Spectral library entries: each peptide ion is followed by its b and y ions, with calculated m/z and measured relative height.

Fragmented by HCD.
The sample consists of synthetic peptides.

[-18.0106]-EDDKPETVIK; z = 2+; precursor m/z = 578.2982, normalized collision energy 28
<peaks>
147.113: 54 <y1>
227.066: 1 <b2>
260.197: 26 <y2>
342.093: 1 <b3>
343.708: 3 <y6 2+>
359.265: 4 <y3>
399.169: 1 <b7 2+>
407.755: 25 <y7 2+>
460.313: 10 <y4>
465.269: 50 <y8 2+>
470.188: 11 <b4>
522.782: 2 <y9 2+>
567.241: 3 <b5>
589.356: 4 <y5>
686.408: 100 <y6>
696.284: 7 <b6>
797.331: 10 <b7>
814.503: 1 <y7>
896.400: 34 <b8>
1009.484: 22 <b9>
</peaks>

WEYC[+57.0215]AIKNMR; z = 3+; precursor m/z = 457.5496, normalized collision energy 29
<peaks>
175.119: 14 <y1>
274.652: 7 <y4 2+>
306.159: 12 <y2>
316.129: 6 <b2>
331.194: 6 <y5 2+>
366.713: 12 <y6 2+>
420.202: 54 <y3>
446.728: 70 <y7 2+>
479.193: 2 <b3>
528.260: 77 <y8 2+>
533.245: 2 <b8 2+>
548.297: 100 <y4>
592.781: 99 <y9 2+>
661.381: 46 <y5>
732.419: 62 <y6>
892.449: 37 <y7>
</peaks>

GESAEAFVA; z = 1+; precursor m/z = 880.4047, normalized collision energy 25
<peaks>
187.071: 6 <b2>
189.123: 5 <y2>
274.103: 5 <b3>
336.192: 3 <y3>
345.140: 9 <b4>
407.229: 4 <y4>
474.183: 17 <b5>
536.271: 3 <y5>
545.220: 56 <b6>
607.309: 2 <y6>
692.289: 100 <b7>
791.357: 74 <b8>
</peaks>

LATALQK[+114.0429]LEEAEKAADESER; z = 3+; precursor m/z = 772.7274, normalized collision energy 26
<peaks>
175.119: 8 <y1>
185.128: 30 <b2>
286.176: 19 <b3>
357.213: 14 <b4>
453.220: 11 <y8 2+>
470.297: 12 <b5>
520.236: 17 <y4>
553.260: 16 <y10 2+>
617.781: 14 <y11 2+>
635.263: 6 <y5>
682.302: 17 <y12 2+>
706.300: 19 <y6>
738.844: 25 <y13 2+>
777.337: 33 <y7>
840.494: 11 <b7>
859.913: 51 <y14 2+>
898.973: 10 <b16 2+>
905.432: 13 <y8>
923.943: 86 <y15 2+>
980.485: 100 <y16 2+>
1016.003: 58 <y17 2+>
1034.475: 7 <y9>
1066.527: 69 <y18 2+>
1102.046: 16 <y19 2+>
1105.512: 8 <y10>
</peaks>

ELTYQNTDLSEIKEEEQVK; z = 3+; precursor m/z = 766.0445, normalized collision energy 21
<peaks>
243.134: 25 <b2>
344.182: 13 <b3>
445.235: 4 <y7 2+>
501.777: 4 <y8 2+>
507.245: 4 <b4>
566.298: 2 <y9 2+>
609.814: 8 <y10 2+>
635.304: 4 <b5>
666.356: 6 <y11 2+>
723.870: 12 <y12 2+>
749.346: 4 <b6>
761.368: 4 <y6>
774.394: 29 <y13 2+>
831.415: 96 <y14 2+>
832.904: 6 <b14 2+>
895.444: 100 <y15 2+>
976.976: 52 <y16 2+>
1027.500: 69 <y17 2+>
</peaks>

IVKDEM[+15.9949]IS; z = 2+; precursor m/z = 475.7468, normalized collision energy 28
<peaks>
106.050: 17 <y1>
213.160: 33 <b2>
219.134: 16 <y2>
366.683: 43 <b6 2+>
423.225: 4 <b7 2+>
456.282: 6 <b4>
585.324: 8 <b5>
732.360: 100 <b6>
738.334: 89 <y6>
837.402: 33 <y7>
845.444: 10 <b7>
</peaks>